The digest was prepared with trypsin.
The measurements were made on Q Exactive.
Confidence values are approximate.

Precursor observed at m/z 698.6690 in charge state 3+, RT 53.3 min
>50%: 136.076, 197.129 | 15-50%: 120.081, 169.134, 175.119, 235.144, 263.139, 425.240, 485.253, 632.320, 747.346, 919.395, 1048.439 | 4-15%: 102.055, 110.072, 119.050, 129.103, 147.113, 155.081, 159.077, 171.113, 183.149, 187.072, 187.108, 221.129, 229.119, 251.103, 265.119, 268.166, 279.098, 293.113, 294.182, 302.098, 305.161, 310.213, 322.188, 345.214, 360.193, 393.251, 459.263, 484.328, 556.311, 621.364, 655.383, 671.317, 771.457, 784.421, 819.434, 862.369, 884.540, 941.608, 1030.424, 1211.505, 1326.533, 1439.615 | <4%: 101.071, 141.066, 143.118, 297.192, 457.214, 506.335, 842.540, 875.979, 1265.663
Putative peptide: VYPVPVIDYEGDDFYFR (near certain, 99%)
Elemental formula: C101H136N20O29
Precursor mass error: +3.3 ppm
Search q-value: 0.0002
Order taken from the database: V1-Y2
Assignments:
175.119 y1
322.188 y2
485.253 y3
632.320 y4
747.346 y5
862.369 y6
919.395 y7
1048.439 y8
1211.505 y9
1326.533 y10
1439.615 y11
263.139 b2
360.193 b3
459.263 b4
556.311 b5
655.383 b6
305.161 y2-NH3
1030.424 y8-H2O
235.144 a2
159.077 int. EG-CO
169.134 int. PV-CO
187.072 int. EG
197.129 int. PV
229.119 int. ID
251.103 int. DY-CO
265.119 int. YE-CO
279.098 int. DY
293.113 int. YE
294.182 int. PVP
302.098 int. EGD
310.213 int. PVI
393.251 int. PVPV
425.240 int. PVID
506.335 int. PVPVI
621.364 int. PVPVID
102.055 imm. E
120.081 imm. F
136.076 imm. Y
Likely also present: LGTALAMAVDHEIGMVPLVR/3 at m/z 698.38, with b2 171.113, y4 484.328, y7 771.457, y8 884.540, y11 1265.663